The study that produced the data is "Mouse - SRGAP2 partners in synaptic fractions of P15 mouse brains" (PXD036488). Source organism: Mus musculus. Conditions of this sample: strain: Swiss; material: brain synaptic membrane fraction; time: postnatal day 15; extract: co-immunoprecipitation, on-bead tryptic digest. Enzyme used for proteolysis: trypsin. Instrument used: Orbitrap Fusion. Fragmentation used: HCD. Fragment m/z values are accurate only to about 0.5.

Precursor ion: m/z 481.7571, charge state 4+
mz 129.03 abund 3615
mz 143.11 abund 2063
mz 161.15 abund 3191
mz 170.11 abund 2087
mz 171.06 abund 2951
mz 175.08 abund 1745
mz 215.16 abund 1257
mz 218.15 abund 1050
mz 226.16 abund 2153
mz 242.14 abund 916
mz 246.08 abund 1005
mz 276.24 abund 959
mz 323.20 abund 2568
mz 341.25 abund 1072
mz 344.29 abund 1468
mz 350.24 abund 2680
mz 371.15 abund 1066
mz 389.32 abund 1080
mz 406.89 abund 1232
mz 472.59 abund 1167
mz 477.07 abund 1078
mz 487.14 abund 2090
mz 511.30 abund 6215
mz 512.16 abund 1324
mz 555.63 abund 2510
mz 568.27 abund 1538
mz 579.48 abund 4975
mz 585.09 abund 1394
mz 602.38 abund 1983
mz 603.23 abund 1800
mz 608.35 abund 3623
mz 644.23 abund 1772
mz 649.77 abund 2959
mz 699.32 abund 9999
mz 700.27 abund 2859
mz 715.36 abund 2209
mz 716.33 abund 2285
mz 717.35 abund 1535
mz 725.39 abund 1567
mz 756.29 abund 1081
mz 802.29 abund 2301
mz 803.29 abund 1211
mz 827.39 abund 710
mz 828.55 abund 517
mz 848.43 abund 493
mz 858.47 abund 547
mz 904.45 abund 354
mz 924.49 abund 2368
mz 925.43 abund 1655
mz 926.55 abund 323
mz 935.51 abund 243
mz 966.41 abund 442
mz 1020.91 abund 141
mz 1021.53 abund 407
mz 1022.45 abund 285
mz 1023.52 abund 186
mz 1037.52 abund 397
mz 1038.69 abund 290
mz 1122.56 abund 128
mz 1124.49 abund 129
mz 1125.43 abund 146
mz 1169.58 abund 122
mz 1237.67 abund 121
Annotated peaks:
175.08  y1
246.08  y2
487.14  y4
602.38  y5
699.32  y6
350.24  y6^2
827.39  y7
924.49  y8
1021.53  y9
511.30  y9^2
585.09  y10^2
649.77  y11^2
555.63  y14^3
579.48  y15^3
608.35  y16^3
756.29  b7
171.06  b2-18
242.14  b3-18
161.15  a2
341.25  y9^3 or y6-18^2
700.27  y6+i
925.43  y8+i
1022.45  y9+i
Top hit: TSAPRNEFPPKPDLQAR
Estimated confidence: 0.99
Next best: nothing close
Modifications: none; Molecular formula: C84H134N26O26; Precursor mass error: +1.6 ppm; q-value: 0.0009; Protein: Microtubule-associated tumor suppressor candidate 2 homolog (Mtus2, Q3UHD3); Position in protein: 959-975; Order not shown by the fragments: P4-N6, L14-Q15